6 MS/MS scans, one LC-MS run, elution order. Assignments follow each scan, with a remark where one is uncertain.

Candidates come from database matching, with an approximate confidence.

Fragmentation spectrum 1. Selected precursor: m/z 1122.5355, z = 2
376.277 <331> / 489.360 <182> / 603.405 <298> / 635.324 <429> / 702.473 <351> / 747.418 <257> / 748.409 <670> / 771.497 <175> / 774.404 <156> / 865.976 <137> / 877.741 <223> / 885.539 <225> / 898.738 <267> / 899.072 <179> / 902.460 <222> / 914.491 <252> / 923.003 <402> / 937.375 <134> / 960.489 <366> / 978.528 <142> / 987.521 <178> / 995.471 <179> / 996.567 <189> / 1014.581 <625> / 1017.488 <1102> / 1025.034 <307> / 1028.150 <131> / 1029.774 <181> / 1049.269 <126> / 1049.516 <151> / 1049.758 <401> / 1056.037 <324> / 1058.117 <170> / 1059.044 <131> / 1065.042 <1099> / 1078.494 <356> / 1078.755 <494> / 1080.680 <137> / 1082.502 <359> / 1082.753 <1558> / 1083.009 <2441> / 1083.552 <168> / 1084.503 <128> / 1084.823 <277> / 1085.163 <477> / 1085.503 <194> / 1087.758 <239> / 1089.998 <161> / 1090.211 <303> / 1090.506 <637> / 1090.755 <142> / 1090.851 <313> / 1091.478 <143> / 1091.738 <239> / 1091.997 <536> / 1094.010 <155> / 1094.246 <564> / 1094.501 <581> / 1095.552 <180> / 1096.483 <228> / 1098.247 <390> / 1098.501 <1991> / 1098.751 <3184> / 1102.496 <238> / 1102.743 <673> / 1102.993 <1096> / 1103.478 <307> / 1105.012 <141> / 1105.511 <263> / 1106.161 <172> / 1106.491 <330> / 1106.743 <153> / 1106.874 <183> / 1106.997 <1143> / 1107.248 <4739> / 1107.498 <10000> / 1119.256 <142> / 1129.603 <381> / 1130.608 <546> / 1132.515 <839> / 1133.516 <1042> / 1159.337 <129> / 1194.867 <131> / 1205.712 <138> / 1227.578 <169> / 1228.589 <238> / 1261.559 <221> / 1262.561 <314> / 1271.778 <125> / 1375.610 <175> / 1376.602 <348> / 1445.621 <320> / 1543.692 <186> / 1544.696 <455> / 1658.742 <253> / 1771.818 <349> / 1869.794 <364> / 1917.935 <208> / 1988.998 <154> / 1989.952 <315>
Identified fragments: y1 (376.277), y2 (489.360), y3 (603.405), y4 (702.473), y5-H3PO4 (771.497), b4 (774.404), y6-H3PO4 (885.539), b5 (902.460), y7-H3PO4 (1014.581), b6 (1017.488), y8-H3PO4 (1129.603), b7 (1132.515), b7 isotope (1133.516), y8 (1227.578), y8 isotope (1228.589), b8 (1261.559), b8 isotope (1262.561), b9 (1375.610), b11-H3PO4 (1543.692)
Peptide call: (+42.01)-MENK(+229.16)QDDENS(+79.97)VNIK(+229.16)
Confidence in the match: 0.90

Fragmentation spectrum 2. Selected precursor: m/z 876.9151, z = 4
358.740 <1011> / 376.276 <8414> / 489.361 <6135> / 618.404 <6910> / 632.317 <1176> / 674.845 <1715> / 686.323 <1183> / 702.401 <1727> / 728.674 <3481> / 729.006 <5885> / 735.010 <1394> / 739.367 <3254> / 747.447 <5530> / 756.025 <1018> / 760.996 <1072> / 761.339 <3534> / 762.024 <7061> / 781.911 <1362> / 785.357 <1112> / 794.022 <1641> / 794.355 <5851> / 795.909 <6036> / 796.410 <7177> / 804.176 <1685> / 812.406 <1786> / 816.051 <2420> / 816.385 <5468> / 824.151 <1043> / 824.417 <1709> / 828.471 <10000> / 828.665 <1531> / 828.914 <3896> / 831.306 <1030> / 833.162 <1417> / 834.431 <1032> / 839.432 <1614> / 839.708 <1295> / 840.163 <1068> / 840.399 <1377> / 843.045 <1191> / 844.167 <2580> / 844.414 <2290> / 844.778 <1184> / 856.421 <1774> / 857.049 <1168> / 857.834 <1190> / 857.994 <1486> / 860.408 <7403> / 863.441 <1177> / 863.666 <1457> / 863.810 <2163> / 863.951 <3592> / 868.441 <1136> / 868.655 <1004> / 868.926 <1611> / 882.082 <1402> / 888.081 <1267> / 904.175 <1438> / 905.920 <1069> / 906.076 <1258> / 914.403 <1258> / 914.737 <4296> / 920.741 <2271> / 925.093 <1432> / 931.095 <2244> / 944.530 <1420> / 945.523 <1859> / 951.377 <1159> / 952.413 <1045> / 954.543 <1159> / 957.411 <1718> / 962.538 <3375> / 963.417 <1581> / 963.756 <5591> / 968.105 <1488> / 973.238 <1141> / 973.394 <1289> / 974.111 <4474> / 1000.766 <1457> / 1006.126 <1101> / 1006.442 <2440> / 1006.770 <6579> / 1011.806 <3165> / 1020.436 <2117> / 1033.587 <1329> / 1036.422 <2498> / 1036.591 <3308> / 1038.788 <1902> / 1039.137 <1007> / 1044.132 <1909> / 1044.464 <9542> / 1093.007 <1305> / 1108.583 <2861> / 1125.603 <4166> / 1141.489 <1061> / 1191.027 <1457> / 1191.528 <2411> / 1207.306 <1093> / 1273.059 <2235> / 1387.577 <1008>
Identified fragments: b2++ (358.740), y1 (376.276), y2 (489.361), y3 (618.404), b6++ (632.317), y4 (747.447), b14+++ (760.996), b15+++ (794.022), y12-NH3++ (840.399), y6-H2O (944.530), y6 (962.538), b5-H3PO4 (1036.591), y7-NH3 (1108.583), y7 (1125.603)
Peptide call: (+229.16)-K(+229.16)EHS(+79.97)NEC(+57.02)FTHNDNEVYNTEELK(+229.16)
Confidence in the match: 0.85
Could also be: (+229.16)-K(+229.16)EHSNEC(+57.02)FT(+79.97)HNDNEVYNTEELK(+229.16) - 0.15

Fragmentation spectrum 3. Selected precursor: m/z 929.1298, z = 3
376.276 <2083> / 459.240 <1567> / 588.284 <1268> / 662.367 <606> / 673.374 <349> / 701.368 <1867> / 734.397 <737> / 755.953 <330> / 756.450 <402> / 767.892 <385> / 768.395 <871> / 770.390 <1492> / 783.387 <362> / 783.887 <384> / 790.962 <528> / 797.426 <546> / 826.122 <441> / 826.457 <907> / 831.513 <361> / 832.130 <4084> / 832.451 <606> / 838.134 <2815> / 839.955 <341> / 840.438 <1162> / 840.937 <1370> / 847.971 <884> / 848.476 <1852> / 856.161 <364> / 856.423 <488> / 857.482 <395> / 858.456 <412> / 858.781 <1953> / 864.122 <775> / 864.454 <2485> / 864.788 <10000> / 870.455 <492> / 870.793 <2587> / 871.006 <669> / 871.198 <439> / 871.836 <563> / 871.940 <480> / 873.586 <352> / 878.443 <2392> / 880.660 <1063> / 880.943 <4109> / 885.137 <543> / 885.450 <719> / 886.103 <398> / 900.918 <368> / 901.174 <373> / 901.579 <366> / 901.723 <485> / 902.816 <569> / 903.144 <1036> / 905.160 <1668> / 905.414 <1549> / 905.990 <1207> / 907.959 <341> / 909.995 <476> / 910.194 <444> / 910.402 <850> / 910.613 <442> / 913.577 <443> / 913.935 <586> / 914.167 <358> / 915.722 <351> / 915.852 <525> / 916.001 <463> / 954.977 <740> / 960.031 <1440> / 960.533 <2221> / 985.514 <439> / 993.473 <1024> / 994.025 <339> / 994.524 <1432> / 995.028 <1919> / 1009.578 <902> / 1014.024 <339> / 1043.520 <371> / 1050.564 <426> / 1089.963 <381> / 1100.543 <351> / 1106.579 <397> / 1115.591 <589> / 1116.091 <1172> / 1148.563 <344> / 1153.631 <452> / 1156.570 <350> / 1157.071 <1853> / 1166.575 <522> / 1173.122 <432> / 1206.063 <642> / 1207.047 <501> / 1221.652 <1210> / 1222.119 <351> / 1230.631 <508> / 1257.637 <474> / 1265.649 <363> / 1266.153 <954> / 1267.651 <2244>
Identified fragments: y1 (376.276), b2 (459.240), b3 (588.284), y4 (662.367), a4 (673.374), b4 (701.368), b9++ (755.953), b9++ isotope (756.450), y10-H3PO4++ (767.892), b11-H3PO4++ (847.971), y6 (878.443), y7 (993.473), y14-H3PO4++ (994.025), y15-H3PO4++ (1050.564), b8 (1153.631), b17-H3PO4++ (1156.570)
Peptide call: (+229.16)-NDEIPLIEK(+229.16)S(+79.97)DDSEGNDK(+229.16)
Confidence in the match: 0.90

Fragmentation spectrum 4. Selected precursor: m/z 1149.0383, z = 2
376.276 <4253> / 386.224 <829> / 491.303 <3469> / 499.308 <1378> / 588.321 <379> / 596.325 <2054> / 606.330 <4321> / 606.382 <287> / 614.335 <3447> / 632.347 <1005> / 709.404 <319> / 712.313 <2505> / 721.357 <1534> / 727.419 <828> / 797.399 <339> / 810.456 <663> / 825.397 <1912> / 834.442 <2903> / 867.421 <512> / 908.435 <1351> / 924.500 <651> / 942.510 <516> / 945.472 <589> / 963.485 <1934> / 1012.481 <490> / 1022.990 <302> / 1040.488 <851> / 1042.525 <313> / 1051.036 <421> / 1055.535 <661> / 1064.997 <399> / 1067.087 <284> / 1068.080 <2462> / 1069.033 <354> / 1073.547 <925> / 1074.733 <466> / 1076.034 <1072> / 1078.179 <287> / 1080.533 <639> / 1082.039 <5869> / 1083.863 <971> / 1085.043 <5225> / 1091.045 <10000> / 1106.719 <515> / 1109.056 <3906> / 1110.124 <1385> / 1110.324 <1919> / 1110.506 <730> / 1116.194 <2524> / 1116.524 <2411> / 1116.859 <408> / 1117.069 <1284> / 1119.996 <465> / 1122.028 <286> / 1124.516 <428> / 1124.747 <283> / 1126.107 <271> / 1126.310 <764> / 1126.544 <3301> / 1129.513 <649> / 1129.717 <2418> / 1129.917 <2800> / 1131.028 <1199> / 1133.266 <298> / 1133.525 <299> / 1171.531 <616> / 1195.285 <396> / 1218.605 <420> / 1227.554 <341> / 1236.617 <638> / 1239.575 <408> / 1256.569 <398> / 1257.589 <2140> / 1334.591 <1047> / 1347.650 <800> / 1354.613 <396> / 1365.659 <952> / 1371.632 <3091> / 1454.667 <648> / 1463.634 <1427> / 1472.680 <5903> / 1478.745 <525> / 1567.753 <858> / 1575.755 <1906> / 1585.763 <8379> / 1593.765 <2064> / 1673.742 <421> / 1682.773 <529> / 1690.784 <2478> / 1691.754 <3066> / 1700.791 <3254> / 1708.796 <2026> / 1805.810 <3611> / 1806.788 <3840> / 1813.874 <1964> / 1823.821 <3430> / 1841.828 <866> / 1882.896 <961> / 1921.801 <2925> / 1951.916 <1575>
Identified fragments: y1 (376.276), b2-H3PO4 (386.224), y2 (491.303), b3-H3PO4 (499.308), y3-H2O (588.321), y3 (606.330), b4-H3PO4 (614.335), b4 (712.313), y4 (721.357), b5-H3PO4 (727.419), a5 (797.399), b5 (825.397), y5 (834.442), b6-H2O (908.435), b7-H3PO4 (942.510), y6-H2O (945.472), y6 (963.485), b7 (1040.488), b8-H3PO4 (1073.547), y7 (1126.544), b8 (1171.531), b9-H3PO4 (1236.617), y8-H2O (1239.575), y8 (1257.589), b9 (1334.591), y9-NH3 (1354.613), b10-H3PO4 (1365.659), y9 (1371.632), y10-H2O (1454.667), b10 (1463.634), y10 (1472.680), b11-H3PO4 (1478.745), y11-H2O (1567.753), y11 (1585.763), b12-H3PO4 (1593.765), b12-H2O (1673.742), y12-H2O (1682.773), b12 (1691.754), y12 (1700.791), b13-H3PO4 (1708.796), b13 (1806.788), y13 (1813.874), b14-H3PO4 (1823.821), y14-H3PO4 (1882.896), b14 (1921.801)
Peptide call: (+229.16)-SS(+79.97)LDITNMYELDDDK(+229.16)
Confidence in the match: 0.55
Could also be: (+229.16)-S(+79.97)SLDITNMYELDDDK(+229.16) - 0.45

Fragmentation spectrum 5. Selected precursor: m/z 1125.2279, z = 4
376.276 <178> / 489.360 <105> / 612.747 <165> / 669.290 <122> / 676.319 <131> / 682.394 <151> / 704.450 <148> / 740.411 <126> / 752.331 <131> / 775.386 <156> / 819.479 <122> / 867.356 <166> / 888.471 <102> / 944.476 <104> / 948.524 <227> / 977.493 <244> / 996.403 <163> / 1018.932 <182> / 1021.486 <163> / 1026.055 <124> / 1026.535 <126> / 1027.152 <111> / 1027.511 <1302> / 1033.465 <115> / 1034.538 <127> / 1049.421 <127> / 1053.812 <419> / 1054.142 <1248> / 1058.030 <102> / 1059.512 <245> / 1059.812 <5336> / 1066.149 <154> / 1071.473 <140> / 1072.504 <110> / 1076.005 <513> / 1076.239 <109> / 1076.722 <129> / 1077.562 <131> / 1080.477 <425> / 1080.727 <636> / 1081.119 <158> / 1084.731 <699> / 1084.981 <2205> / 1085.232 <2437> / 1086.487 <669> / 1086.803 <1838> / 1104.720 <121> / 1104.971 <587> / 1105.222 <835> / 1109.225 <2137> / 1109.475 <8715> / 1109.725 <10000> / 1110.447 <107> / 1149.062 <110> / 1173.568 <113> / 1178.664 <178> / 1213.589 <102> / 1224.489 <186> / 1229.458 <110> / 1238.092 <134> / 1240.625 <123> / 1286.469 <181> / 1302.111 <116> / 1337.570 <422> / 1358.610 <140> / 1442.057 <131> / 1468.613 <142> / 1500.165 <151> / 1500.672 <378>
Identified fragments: y1 (376.276), y2 (489.360), y9++ (682.394), b4 (752.331), b5 (867.356), b6 (996.403), precursor-CH4SO++++ (1109.225), precursor-CH4SO++++ isotope (1109.475), precursor-CH4SO++++ 2nd isotope (1109.725), b7 (1110.447), b8 (1224.489), b9 (1337.570), y20-H2O++ (1358.610), b10 (1468.613)
Peptide call: (+229.16)-DYEDDENNIMS(+79.97)EDEEDDLDM(+15.99)NYDLIFDDDRLK(+229.16)
Confidence in the match: 0.50
Could also be: (+229.16)-DYEDDENNIM(+15.99)S(+79.97)EDEEDDLDMNYDLIFDDDRLK(+229.16) - 0.40

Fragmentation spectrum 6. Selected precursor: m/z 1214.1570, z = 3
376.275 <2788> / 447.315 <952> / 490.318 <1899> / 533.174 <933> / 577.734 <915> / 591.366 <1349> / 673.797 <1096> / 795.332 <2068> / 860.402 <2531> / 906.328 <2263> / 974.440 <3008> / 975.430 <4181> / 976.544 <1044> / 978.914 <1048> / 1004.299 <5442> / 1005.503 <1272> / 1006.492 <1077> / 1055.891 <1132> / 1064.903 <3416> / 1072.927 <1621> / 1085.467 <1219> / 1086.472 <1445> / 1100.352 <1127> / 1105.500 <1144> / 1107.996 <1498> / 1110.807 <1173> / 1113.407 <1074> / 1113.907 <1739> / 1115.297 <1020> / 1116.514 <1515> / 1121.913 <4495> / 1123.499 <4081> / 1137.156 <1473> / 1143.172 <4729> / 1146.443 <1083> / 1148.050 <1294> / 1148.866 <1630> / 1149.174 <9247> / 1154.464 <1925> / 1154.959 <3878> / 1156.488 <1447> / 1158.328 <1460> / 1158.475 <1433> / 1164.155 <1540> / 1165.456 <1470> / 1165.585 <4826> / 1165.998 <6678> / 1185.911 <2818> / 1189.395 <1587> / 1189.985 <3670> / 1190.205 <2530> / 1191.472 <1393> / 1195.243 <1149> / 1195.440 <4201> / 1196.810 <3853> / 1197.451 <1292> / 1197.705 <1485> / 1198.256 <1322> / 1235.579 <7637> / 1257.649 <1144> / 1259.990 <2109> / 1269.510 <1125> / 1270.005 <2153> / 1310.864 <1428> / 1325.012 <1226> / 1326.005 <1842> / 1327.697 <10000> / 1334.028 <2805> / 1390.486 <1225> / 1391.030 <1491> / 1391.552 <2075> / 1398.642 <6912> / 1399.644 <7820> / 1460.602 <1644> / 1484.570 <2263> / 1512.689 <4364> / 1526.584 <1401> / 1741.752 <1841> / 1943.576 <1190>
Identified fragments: y1 (376.275), y2 (490.318), y3 (591.366), y11++ (795.332), b5 (860.402), y6 (974.440), b6 (975.430), y7-H3PO4 (1005.503), y15-H2O++ (1055.891), y15++ (1064.903), y16-H3PO4++ (1072.927), y7-H2O (1085.467), y7-H2O isotope (1086.472), y16-NH3++ (1113.407), y16-NH3++ isotope (1113.907), y16++ (1121.913), y17-H3PO4++ (1154.464), y17-H3PO4++ isotope (1154.959), b8 (1235.579), y18++ (1259.990), y19-NH3++ (1325.012), y20++ (1391.030), b9 (1398.642), b9 isotope (1399.644), y10 (1460.602), b10 (1512.689), b12 (1741.752)
Peptide call: (+229.16)-EEDAWDFLYNDNT(+79.97)EEDNQES(+79.97)DTTNK(+229.16)
Confidence in the match: 0.55
Could also be: (+229.16)-EEDAWDFLYNDNT(+79.97)EEDNQESDT(+79.97)TNK(+229.16) - 0.40

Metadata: The sample is from Plasmodium falciparum 3D7. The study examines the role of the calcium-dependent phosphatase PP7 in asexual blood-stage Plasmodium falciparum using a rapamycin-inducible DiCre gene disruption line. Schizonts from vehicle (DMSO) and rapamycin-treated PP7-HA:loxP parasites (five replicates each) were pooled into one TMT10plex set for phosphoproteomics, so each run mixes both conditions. Digestion: trypsin. These are CID spectra acquired on Orbitrap Eclipse.